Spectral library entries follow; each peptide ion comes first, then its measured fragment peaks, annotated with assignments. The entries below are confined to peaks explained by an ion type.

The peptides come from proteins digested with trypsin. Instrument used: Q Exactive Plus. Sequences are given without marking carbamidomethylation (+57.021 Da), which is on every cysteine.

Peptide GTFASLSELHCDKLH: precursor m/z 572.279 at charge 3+
120.081 -> 100 = F immonium
131.081 -> 13 = a2
156.077 -> 57 = y1
159.077 -> 10 = b2
173.128 -> 12 = internal SL-CO
191.118 -> 11 = internal FA-CO
201.124 -> 9 = internal SL
215.138 -> 3 = internal EL-CO
217.082 -> 3 = internal SE
219.113 -> 3 = internal FA
243.133 -> 7 = internal EL
269.160 -> 7 = y2
288.134 -> 22 = b3-H2O
306.145 -> 6 = b3
312.156 -> 7 = internal LSE-H2O
330.164 -> 3 = internal LSE
512.282 -> 3 = y4
626.307 -> 6 = y10++
654.303 -> 6 = y5-H2O
669.823 -> 10 = y11++
672.316 -> 11 = y5
705.341 -> 7 = y12++
809.372 -> 15 = y6
922.456 -> 3 = y7
1138.532 -> 8 = y9
Confidence: 99%

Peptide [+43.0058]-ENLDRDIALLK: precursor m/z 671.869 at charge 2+
129.102 -> 55 = y1-H2O
130.086 -> 64 = y1-NH3
147.113 -> 95 = y1
173.055 -> 8 = b1
260.196 -> 50 = y2
663.347 -> 24 = prec-NH3++
786.331 -> 20 = b6
899.419 -> 24 = b7
942.462 -> 8 = a8
953.428 -> 10 = b8-NH3
970.454 -> 100 = b8
1066.512 -> 15 = b9-NH3
1083.534 -> 98 = b9
1179.591 -> 8 = b10-NH3
1196.608 -> 25 = b10
Confidence: 85%

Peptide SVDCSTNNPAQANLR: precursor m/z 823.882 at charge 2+
133.043 -> 4 = C(cam) immonium
159.113 -> 25 = a2
175.119 -> 10 = y1
187.108 -> 14 = b2
248.069 -> 4 = internal CS
276.065 -> 13 = internal DC
288.204 -> 8 = y2
302.135 -> 13 = b3
385.222 -> 3 = y7++
402.247 -> 13 = y3
462.167 -> 4 = b4
473.283 -> 28 = y4
601.339 -> 17 = y5
672.372 -> 3 = y6
752.404 -> 5 = y7-NH3
769.431 -> 100 = y7
861.309 -> 5 = b8-NH3
883.475 -> 29 = y8
997.512 -> 17 = y9
1098.570 -> 23 = y10
1185.603 -> 19 = y11
1460.648 -> 5 = y13
Confidence: 99%